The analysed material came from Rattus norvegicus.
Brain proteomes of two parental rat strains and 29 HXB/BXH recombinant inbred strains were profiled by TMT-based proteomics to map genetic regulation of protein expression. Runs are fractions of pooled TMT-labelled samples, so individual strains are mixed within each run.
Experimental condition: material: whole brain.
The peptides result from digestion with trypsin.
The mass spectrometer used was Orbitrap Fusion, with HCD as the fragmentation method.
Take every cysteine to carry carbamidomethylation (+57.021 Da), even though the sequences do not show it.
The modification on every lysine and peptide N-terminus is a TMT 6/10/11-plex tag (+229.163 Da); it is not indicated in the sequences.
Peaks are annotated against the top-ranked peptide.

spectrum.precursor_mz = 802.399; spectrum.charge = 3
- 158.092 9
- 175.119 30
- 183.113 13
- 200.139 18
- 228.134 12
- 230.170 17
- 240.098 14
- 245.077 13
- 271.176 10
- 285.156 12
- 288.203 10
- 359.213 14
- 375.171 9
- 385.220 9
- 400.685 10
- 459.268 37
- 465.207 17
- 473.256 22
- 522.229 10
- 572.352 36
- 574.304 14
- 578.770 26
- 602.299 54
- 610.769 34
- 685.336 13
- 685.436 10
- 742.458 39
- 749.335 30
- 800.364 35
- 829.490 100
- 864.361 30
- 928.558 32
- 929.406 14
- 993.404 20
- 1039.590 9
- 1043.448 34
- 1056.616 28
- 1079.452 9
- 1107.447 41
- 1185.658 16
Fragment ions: 158.092 (y1-NH3) | 175.119 (y1) | 200.139 (NL-CO internal) | 228.134 (NL internal) | 230.170 (intact tag) | 245.077 (DE internal) | 271.176 (y2-NH3) | 285.156 (IGN internal) | 288.203 (y2) | 359.213 (b1) | 385.220 (y3-NH3) | 459.268 (y4) | 473.256 (b2) | 572.352 (y5) | 574.304 (a3) | 602.299 (b3) | 685.336 (b4-CH4SO) | 685.436 (y6) | 742.458 (y7) | 749.335 (b4) | 800.364 (b5-CH4SO) | 829.490 (y8) | 864.361 (b5) | 928.558 (y9) | 929.406 (b6-CH4SO) | 993.404 (b6) | 1039.590 (y10-NH3) | 1043.448 (b7-CH4SO) | 1056.616 (y10) | 1079.452 (a7) | 1107.447 (b7) | 1185.658 (y11)
Proposed sequence: ENEM(+15.99)DENLEQVSGIIGNLR, confident
Formula: C96[13C]4H166N27[15N]O38S | Theoretical neutral mass: 2404.1743 Da | Explained intensity: 85% | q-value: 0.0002 | Taxon: Rattus norvegicus | Precursor neutral mass: 2404.175 Da | Order taken from the database: G16-N17